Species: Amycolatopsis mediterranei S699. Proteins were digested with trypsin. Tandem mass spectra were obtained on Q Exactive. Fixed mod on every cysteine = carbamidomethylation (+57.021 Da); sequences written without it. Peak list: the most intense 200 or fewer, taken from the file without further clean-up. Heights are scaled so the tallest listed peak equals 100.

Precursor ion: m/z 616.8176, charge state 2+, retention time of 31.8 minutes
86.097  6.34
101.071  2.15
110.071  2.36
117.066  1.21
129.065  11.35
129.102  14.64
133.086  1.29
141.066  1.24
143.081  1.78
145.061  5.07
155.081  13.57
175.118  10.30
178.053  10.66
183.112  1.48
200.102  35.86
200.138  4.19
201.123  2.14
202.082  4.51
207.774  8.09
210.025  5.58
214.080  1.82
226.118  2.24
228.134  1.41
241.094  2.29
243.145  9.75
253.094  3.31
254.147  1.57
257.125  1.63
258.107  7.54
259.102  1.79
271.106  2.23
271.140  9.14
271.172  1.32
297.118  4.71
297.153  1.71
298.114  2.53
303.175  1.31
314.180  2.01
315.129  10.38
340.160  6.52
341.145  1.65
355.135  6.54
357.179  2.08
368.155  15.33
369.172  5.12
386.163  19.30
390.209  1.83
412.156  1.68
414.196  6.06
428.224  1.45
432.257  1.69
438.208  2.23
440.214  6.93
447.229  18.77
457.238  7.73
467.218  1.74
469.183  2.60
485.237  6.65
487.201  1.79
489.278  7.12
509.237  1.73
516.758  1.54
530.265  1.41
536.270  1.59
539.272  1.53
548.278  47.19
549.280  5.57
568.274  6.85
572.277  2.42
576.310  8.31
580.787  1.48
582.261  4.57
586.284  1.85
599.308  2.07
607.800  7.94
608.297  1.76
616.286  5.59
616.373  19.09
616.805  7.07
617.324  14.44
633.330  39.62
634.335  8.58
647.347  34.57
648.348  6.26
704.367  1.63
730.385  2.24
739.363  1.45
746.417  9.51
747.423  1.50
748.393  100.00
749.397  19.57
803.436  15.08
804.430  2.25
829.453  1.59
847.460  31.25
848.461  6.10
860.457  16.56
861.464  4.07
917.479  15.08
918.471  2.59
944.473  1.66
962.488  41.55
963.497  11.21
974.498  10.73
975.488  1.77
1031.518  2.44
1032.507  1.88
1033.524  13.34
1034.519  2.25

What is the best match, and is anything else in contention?
1. AGAADVTVTGSAGR (confident, 99%)

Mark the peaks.
ion	m/z
y(1) +R	175.118
y(3) +AG	303.175
y(4) +S	390.209
y(5) +G	447.229
y(6) +T	548.278
y(7) +V	647.347
y(8) +T	748.393
y(9) +V	847.460
y(10) +D	962.488
y(11) +A	1033.524
b(2) +AG	129.065
b(3) +A	200.102
b(4) +A	271.140
b(5) +D	386.163
b(6) +V	485.237
b(7) +T	586.284
y(6)-18	530.265
y(8)-18	730.385
y(9)-18	829.453
y(10)-18	944.473
b(5)-18	368.155
b(7)-18	568.274
a(2)	101.071
a(4)	243.145
a(6)	457.238
internal GS-28	117.066
internal AA	143.081
internal GS	145.061
internal VT-18	183.112
internal VT	201.123
internal AAD	258.107
internal GAAD	315.129
internal AADV	357.179
y(6) iso1	549.280
y(7) iso1	648.348
y(8) iso1	749.397
y(9) iso1	848.461
y(10) iso1	963.497
y(11) iso1	1034.519

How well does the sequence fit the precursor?
From the calculated m/z, 616.8151, an error of +4.0 ppm follows.

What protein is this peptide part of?
DUF4097 domain-containing protein (RAM_32345, A0A9R0P267), residues 137 to 150.

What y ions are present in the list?
y1, y3, y4, y5, y6, y7, y8, y9, y10 and y11.